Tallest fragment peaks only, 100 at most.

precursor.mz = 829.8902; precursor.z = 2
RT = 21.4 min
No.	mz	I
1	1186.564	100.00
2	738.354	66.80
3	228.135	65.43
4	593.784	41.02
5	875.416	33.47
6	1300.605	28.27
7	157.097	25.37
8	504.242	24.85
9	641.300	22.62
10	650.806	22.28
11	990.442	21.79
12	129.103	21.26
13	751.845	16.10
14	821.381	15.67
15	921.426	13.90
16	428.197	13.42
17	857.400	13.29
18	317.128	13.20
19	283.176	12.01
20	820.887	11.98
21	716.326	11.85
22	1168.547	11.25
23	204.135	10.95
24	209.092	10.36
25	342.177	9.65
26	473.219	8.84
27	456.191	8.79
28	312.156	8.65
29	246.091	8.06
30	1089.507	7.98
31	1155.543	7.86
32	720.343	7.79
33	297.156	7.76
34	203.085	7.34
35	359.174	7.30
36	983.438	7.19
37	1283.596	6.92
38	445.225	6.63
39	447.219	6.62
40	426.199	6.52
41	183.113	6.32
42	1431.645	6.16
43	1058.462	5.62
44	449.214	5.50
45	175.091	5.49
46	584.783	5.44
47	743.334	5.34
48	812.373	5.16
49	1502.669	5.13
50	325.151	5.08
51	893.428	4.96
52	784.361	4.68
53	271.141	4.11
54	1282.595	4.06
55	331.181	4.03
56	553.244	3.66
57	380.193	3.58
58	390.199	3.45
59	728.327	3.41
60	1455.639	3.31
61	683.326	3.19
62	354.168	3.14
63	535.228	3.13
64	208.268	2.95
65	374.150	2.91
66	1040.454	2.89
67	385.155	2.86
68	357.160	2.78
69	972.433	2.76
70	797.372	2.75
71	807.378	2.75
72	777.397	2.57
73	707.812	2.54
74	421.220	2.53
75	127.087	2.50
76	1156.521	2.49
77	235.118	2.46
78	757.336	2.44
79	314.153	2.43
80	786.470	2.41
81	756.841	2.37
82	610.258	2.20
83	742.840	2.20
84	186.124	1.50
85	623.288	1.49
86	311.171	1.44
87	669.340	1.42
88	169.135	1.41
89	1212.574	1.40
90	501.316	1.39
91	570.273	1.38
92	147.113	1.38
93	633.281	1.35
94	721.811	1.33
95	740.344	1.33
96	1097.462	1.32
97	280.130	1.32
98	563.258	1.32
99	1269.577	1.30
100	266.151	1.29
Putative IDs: {"GVAMNPVDHPHGGGEGK": 0.99}
Formula: C69H107N23O23S
Calculated mass: 1657.7631 Da
Mass error: +1.7 ppm
Intensity explained: 83%
Bond coverage: 14 of 16
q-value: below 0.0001
Peak annotations:
1186.56	y12
738.35	y8
228.14	b3
593.78	y12 2+
875.42	y9
1300.61	y13
157.10	b2
504.24	y6
641.30	y7
650.81	y13 2+
990.44	y10
129.10	a2
751.85	y15 2+
821.38	prec-NH3 2+
921.43	b9
857.40	y9-H2O
317.13	AMN internal
820.89	prec-H2O 2+
716.33	y14 2+
1168.55	y12-H2O
204.14	y2
473.22	b5
456.19	b5-NH3
312.16	PVD internal
246.09	MN internal
1089.51	y11
1155.54	b11
720.34	y8-H2O
203.09	AM internal
359.17	b4
445.23	a5
447.22	y5
426.20	NPVD internal
1431.65	y14
449.21	PVDH internal
175.09	AM-CO internal
584.78	y12-H2O 2+
743.33	y15-NH3 2+
893.43	a9
784.36	b8
1282.60	y13-H2O
331.18	a4
553.24	b6-NH3
390.20	y4
728.33	b15 2+
1455.64	b15
683.33	PVDHPH internal
535.23	PHGGGE internal
972.43	y10-H2O
707.81	y14-NH3 2+
235.12	HP internal
757.34	b16 2+ 13C
756.84	b16 2+
742.84	y15-H2O 2+
186.12	y2-H2O
623.29	y7-H2O
311.17	NPV internal
669.34	b7
570.27	b6
147.11	y1
1269.58	b13

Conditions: The sample was sourced from Burkholderia sp. H5.7(2011). Sample details: strain: SRS-46; genome: SAMN08567954; material: cells; treatment: untreated (no uranium); dose: 0 µM uranium; time: 1 day; medium: 4 M medium with 0.04% yeast extract. The sample was digested using trypsin. MS/MS acquired on Q Exactive.